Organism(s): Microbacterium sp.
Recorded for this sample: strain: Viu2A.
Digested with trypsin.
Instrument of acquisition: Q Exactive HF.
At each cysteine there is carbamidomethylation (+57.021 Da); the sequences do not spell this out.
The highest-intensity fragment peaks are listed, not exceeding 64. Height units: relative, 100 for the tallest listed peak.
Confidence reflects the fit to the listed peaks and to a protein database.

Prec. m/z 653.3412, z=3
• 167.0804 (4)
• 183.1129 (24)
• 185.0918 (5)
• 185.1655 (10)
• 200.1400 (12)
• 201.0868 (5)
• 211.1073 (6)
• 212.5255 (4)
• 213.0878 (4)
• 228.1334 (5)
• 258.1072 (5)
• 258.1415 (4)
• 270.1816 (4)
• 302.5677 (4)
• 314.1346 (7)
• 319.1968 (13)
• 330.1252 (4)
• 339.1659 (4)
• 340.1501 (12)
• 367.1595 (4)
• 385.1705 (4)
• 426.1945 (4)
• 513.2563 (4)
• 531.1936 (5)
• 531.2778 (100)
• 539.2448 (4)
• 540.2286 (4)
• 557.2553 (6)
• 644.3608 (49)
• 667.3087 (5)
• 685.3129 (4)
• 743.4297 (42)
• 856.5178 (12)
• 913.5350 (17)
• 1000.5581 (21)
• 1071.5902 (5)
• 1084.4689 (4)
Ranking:
1) QVEAEQTTASGLVIPDTAK	99%
Monoisotopic mass: 1957.0004 Da
Explained intensity: 82%
Bond coverage: 11 of 18
Neutral mass: 1957.002 Da
Residues the ladder does not order: Q1-V2, E3-E5, P15-D16, T17-K19
Marked peaks:
- y3, 319.1968
- y5, 531.2778
- y6, 644.3608
- y7, 743.4297
- y8, 856.5178
- y9, 913.5350
- y10, 1000.5581
- y11, 1071.5902
- b2, 228.1334
- b5, 557.2553
- b6, 685.3129
- b2-NH3, 211.1073
- b3-H2O, 339.1659
- b3-NH3, 340.1501
- b5-H2O, 539.2448
- b5-NH3, 540.2286
- b6-H2O, 667.3087
- a2, 200.1400
- internal PD-CO, 185.0918
- internal EA, 201.0868
- internal PD, 213.0878
- internal EQ, 258.1072
- internal GLV, 270.1816
- internal PDT, 314.1346
- internal PDTA, 385.1705